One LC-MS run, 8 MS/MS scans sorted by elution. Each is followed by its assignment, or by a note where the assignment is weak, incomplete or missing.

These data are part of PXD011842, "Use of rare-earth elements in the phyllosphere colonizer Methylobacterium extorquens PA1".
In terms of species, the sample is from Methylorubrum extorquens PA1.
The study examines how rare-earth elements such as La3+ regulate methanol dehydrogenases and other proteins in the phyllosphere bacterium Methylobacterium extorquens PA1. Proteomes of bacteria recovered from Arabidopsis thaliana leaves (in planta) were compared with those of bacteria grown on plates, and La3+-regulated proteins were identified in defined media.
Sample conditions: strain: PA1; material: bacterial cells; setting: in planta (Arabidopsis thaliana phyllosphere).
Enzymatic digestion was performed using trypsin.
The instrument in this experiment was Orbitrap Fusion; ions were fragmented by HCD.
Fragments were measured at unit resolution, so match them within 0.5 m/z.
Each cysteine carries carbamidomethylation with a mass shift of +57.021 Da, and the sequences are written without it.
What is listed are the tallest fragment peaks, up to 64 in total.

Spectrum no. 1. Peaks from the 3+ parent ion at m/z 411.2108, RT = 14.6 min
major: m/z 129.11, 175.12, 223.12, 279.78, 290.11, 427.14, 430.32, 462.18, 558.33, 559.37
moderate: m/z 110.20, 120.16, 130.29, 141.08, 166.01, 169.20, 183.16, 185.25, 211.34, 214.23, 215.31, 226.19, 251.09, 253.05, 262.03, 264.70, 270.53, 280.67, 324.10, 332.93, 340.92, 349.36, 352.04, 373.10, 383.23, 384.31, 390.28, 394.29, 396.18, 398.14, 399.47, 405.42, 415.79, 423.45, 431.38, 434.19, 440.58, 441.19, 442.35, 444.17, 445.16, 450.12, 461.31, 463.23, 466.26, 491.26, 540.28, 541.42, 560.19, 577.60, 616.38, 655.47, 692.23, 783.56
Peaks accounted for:
  175.12 y1 +R
  290.11 y2 +D
  427.14 y3 +H
  214.23 y3 2+
  540.28 y4 +I
  440.58 y7 2+ +PQD
  491.26 y8 2+ +T
  251.09 b2 +HL
  692.23 b6
  223.12 a2
  405.42 precursor-H2O 3+
Top hit: HLTPQDIHDR
Estimated confidence: 0.99
PTMs: none | Bond coverage: 6 of 9

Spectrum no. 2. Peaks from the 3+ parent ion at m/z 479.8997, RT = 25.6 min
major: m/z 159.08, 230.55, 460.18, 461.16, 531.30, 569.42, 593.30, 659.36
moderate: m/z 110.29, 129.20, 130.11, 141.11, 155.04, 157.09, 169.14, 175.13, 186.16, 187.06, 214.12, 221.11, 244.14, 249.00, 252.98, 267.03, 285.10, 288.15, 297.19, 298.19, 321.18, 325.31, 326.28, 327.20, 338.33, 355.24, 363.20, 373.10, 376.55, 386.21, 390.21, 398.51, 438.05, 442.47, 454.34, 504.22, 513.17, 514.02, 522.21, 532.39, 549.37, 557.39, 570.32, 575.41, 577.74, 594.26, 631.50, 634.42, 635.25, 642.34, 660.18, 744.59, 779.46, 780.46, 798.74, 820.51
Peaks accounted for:
  175.13 y1 +R
  363.20 y3 +TS
  460.18 y4 +P
  230.55 y4 2+
  531.30 y5 +A
  659.36 y6 +Q
  267.03 b2 +EH
  522.21 b5 +PGT
  593.30 b6 +A
  297.19 b6 2+
  779.46 b7 +W
  390.21 b7 2+
  454.34 b8 2+ +Q
  157.09 y1-H2O
  244.14 y2-H2O
  642.34 y6-NH3
  504.22 b5-H2O
  288.15 b6-H2O 2+
  159.08 immonium W
  461.16 y4 isotope
  532.39 y5 isotope
  594.26 b6 isotope
  660.18 y6 isotope
  780.46 b7 isotope
Top hit: EHPGTAWQAPTSR
Estimated confidence: 0.99
PTMs: none | Bond coverage: 8 of 12 | Protein match: Uncharacterized protein (BK022_03240, A0A1S1PB00) | Position in protein: 66-78

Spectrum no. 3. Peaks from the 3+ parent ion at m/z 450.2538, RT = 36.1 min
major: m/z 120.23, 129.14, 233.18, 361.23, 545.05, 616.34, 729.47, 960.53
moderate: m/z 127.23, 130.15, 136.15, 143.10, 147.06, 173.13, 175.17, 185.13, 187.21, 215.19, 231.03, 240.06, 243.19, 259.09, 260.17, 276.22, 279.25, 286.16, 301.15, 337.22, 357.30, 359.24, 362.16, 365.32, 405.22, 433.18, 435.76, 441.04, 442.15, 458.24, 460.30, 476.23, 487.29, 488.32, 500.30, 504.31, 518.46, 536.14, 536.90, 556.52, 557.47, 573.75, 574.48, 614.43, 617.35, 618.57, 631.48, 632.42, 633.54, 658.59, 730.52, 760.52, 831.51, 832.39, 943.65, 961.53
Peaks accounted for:
  147.06 y1 +K
  260.17 y2 +L
  361.23 y3 +T
  460.30 y4 +V
  574.48 y5 +N
  631.48 y6 +G
  760.52 y7 +E
  831.51 y8 +A
  960.53 y9 +E
  545.05 y10 2+ +K
  618.57 y11 2+ +F
  129.14 y1-H2O
  500.30 b4-H2O
  233.18 a2
  243.19 b2-H2O or y2-NH3
  120.23 immonium F
  362.16 y3 isotope
  632.42 y6 isotope
  832.39 y8 isotope
  961.53 y9 isotope
Top hit: LFKEAEGNVTLK
Estimated confidence: 0.99
PTMs: none | Bond coverage: 11 of 11 | Protein match: Large ribosomal subunit assembly factor BipA (typA, A0A1S1P7R4) | Position in protein: 334-345

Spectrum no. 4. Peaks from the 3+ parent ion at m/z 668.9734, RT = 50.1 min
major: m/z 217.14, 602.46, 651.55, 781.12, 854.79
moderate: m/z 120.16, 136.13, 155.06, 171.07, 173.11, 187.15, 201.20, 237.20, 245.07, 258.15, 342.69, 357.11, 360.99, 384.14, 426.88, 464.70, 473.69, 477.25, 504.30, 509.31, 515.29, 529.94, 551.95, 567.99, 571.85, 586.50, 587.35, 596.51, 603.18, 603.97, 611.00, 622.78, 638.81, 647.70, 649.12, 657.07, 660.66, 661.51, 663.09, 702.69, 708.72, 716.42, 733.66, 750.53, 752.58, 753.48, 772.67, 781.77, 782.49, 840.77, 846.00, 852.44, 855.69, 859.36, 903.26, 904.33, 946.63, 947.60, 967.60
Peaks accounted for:
  515.29 y4
  586.50 y5 +A
  852.44 y7 +HE
  426.88 y7 2+
  967.60 y8 +D
  622.78 y10 2+ +NY
  651.55 y11 2+ +G
  752.58 y13 2+ +SD
  781.12 y14 2+ +G
  854.79 y15 2+ +F
  903.26 y16 2+ +P
  602.46 y16 3+
  201.20 b2 +EA
  173.11 a2
  120.16 immonium F
  136.13 immonium Y
  587.35 y5 isotope
Top hit: EAPFGSDGNYDHEAIINR
Estimated confidence: 0.99
PTMs: none | Bond coverage: 10 of 17 | Protein match: Methionine--tRNA ligase (metG, A0AAX3WCV8) | Position in protein: 336-353

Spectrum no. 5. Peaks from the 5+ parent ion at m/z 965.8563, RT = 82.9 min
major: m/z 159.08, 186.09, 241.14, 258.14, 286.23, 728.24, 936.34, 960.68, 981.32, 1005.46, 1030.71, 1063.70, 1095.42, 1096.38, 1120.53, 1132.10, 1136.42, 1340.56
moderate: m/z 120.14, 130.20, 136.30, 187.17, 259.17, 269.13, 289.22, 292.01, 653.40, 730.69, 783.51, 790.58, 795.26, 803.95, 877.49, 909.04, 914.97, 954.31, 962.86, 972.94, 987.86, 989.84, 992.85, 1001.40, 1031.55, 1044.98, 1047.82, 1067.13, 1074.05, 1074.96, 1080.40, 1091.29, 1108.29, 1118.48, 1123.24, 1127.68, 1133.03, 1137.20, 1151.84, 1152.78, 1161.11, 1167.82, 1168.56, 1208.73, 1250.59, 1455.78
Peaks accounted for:
  1095.42 y18 2+
  1151.84 y19 2+ +L
  992.85 y25 3+
  1118.48 y28 3+ +DFD
  286.23 b2 +WV
  954.31 b15 2+
  258.14 a2
  120.14 immonium F
  136.30 immonium Y
  159.08 immonium W
Top hit: WVYQMTPHDEWDFDGINEM[Oxidation]ILTDQKFDGKDRPLLTHFDR
Estimated confidence: 0.50
Close rivals: WVYQM[Oxidation]TPHDEWDFDGINEMILTDQKFDGKDRPLLTHFDR (0.40)

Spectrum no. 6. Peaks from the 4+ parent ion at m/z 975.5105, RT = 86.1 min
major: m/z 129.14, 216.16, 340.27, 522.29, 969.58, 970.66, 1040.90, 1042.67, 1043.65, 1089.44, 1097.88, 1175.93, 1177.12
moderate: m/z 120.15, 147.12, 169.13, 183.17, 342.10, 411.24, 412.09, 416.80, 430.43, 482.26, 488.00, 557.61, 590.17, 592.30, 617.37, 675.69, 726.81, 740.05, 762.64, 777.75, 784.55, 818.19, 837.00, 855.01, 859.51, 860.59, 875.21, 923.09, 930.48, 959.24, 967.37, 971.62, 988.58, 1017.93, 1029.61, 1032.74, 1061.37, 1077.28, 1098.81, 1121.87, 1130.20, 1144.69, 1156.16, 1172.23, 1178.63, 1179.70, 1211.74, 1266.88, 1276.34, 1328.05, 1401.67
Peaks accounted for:
  859.51 y7
  430.43 y7 2+
  488.00 y8 2+ +D
  1178.63 y10 +GF
  1040.90 y18 2+
  1097.88 y19 2+ +N
  1175.93 y21 2+ +GV
  988.58 b10
  1089.44 b11 +T
  740.05 b14 2+ +FNQ
  959.24 b19 2+
  1130.20 b22 2+ +VDK
  129.14 a2
  216.16 a3
  120.15 immonium F
Top hit: GVSKPVSFDATFNQAGVNPVDKIYSVGFDGWTVIKR
Estimated confidence: 0.90
PTMs: none | Bond coverage: 11 of 35

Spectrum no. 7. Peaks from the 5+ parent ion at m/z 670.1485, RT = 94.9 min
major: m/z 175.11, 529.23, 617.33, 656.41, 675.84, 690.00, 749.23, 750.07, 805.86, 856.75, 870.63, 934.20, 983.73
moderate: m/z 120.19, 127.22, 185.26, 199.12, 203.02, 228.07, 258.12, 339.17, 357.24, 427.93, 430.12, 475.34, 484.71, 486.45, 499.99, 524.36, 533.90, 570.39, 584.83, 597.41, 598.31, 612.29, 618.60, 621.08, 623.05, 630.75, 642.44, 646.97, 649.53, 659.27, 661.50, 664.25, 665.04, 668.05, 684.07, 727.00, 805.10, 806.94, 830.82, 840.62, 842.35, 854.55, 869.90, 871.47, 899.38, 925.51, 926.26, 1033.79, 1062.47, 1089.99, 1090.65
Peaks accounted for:
  175.11 y1 +R
  597.41 y9 2+
  646.97 y10 2+ +V
  675.84 y11 2+ +G
  749.23 y12 2+ +F
  805.86 y13 2+ +I
  934.20 y15 2+ +QE
  983.73 y16 2+ +V
  656.41 y16 3+
  1089.99 y18 2+ +LV
  727.00 y18 3+
  203.02 b2 +AM
  805.10 b16 2+
  926.26 b18 2+ +EI
  659.27 y5-H2O
  869.90 y14 2+ or b17 2+
  120.19 immonium F
Top hit: AMPAEGGPFPTILVVQEIFGVHEHIKDVCR
Estimated confidence: 0.99
PTMs: only the fixed ones | Bond coverage: 11 of 29 | Protein match: Carboxymethylenebutenolidase (Mchl_2140, B7KXB3) | Position in protein: 70-99

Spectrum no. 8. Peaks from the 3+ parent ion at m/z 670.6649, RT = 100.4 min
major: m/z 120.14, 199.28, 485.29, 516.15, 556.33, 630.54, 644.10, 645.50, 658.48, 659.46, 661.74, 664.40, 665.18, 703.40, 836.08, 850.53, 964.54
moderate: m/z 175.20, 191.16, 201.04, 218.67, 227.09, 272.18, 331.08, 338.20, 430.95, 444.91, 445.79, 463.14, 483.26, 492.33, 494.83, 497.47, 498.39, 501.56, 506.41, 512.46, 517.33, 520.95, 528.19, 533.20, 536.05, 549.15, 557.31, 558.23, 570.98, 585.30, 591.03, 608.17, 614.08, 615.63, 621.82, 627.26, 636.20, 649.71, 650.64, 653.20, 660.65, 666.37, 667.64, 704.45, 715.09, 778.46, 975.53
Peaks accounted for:
  175.20 y1 +R
  338.20 y2 +Y
  485.29 y3 +F
  556.33 y4 +A
  703.40 y5 +F
  850.53 y6 +F
  964.54 y7 +N
  430.95 b8 2+
  975.53 b9 +D
  199.28 a2
  645.50 b6 or b12-H2O 2+
  120.14 immonium F
  557.31 y4 isotope
  704.45 y5 isotope
Top hit: ILAEAFSQDANFFAFYR
Estimated confidence: 0.99
PTMs: none | Bond coverage: 9 of 16